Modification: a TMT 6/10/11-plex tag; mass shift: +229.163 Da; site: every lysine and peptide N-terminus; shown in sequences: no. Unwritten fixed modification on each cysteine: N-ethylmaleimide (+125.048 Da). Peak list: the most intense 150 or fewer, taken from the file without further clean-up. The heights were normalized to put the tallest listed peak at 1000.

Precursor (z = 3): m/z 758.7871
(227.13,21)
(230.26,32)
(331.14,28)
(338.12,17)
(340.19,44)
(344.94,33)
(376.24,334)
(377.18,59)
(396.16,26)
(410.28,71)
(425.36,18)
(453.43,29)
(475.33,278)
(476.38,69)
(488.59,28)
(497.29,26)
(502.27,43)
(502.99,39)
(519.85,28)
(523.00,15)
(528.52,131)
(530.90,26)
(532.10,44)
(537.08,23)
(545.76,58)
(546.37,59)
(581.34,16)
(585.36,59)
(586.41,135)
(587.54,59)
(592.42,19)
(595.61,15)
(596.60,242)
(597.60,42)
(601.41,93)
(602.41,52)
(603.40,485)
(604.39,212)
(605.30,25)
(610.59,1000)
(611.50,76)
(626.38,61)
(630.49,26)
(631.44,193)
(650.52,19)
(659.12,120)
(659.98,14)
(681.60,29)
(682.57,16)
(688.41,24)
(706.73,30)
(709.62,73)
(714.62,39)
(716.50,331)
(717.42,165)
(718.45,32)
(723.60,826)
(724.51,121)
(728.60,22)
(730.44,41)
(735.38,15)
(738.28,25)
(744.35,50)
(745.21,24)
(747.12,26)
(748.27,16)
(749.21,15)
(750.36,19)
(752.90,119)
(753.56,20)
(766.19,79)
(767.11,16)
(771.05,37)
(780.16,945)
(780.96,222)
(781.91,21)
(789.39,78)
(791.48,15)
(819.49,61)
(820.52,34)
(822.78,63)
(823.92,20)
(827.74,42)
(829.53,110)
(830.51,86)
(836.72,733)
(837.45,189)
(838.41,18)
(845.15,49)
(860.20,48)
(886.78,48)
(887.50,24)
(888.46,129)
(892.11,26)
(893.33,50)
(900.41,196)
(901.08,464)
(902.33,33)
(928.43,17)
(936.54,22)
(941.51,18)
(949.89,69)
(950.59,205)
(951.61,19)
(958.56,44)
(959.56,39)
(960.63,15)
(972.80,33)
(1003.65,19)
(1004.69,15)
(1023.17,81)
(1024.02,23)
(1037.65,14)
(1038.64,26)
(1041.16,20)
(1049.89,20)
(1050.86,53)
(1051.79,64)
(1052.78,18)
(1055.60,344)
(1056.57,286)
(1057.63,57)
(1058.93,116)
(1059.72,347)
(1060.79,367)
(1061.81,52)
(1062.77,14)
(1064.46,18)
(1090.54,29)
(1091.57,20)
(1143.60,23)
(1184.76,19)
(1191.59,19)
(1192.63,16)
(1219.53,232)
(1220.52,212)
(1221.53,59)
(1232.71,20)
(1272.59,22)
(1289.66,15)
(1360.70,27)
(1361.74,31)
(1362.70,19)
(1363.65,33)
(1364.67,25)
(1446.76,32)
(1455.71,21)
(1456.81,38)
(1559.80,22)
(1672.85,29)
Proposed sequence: TKMPSSEPELIQVK [near certain]
Chemical formula: C93[13C]12H179N20[15N]3O29S
Precursor error: +5.3 ppm
Cleavages seen: 11 of 13
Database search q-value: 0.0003
Protein: Neutral amino acid transporter B(0) (Slc1a5, P51912)
Residues: 501-514
Species: Mus musculus
Measured neutral mass: 2273.339 Da
Annotation:
m/z 331.14: b1
m/z 376.24: y1
m/z 377.18: y1+i
m/z 410.28: b3^2
m/z 475.33: y2
m/z 476.38: y2+i
m/z 528.52: y7^2
m/z 585.36: y3-H2O
m/z 586.41: y3-NH3
m/z 587.54: y3-NH3+i
m/z 601.41: b7-H2O^2
m/z 603.40: y3
m/z 604.39: y3+i
m/z 610.59: b7^2
m/z 659.12: b8^2
m/z 688.41: b2
m/z 716.50: y4
m/z 717.42: y4+i
m/z 723.60: b9^2
m/z 752.90: precursor-H2O^3
m/z 780.16: b10^2
m/z 819.49: b3
m/z 820.52: b3+i
m/z 829.53: y5
m/z 836.72: b11^2
m/z 888.46: a4
m/z 900.41: b12^2
m/z 958.56: y6
m/z 1038.64: y7-NH3
m/z 1055.60: y7
m/z 1056.57: y7+i
m/z 1090.54: b6
m/z 1091.57: b6+i
m/z 1219.53: b7
m/z 1220.52: b7+i
m/z 1455.71: y11

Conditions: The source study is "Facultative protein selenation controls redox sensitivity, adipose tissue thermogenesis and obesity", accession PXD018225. The sample was obtained from Mus musculus. Proteins were subjected to digestion with trypsin. The measurements used LTQ Orbitrap Velos as the mass spectrometer and CID for fragmentation. Fragment masses are of low resolution, good to about 0.5 m/z.